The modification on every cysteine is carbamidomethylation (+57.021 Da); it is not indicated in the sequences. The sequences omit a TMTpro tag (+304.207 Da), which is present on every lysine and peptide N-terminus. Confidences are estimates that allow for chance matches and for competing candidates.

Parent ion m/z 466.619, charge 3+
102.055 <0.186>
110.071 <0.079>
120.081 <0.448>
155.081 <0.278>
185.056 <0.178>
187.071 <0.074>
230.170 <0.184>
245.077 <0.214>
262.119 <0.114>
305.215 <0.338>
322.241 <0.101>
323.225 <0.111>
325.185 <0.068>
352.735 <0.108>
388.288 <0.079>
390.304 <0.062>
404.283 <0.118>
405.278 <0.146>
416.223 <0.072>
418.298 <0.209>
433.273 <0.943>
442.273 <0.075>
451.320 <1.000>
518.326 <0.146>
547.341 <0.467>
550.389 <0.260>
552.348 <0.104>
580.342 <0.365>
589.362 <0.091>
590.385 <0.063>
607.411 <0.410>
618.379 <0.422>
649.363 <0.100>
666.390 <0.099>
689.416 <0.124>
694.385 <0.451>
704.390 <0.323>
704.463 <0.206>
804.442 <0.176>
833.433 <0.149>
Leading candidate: QFNPGVK
Confidence: very high
Elemental formula: C52[13C]14H106N12[15N]4O16
Monoisotopic mass: 1396.8324 Da
Explained intensity: 58%
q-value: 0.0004
Precursor neutral mass: 1396.835 Da
Residues the ladder does not order: none
Annotated peaks: {"120.081": "F immonium", "155.081": "internal PG", "262.119": "internal FN", "305.215": "intact tag", "352.735": "y4++", "405.278": "a1", "433.273": "b1", "451.320": "y1", "550.389": "y2", "552.348": "a2", "580.342": "b2", "590.385": "y3-NH3", "607.411": "y3", "666.390": "a3", "694.385": "b3", "704.463": "y4"}

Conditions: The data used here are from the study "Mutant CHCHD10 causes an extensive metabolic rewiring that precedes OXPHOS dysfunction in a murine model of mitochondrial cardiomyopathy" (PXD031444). The sample under study is from Mus musculus. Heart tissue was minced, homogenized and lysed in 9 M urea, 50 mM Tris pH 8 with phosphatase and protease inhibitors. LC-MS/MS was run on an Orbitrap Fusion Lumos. Conditions of this sample: material: heart. Digestion: trypsin. Instrument and fragmentation method: Orbitrap Fusion Lumos, HCD.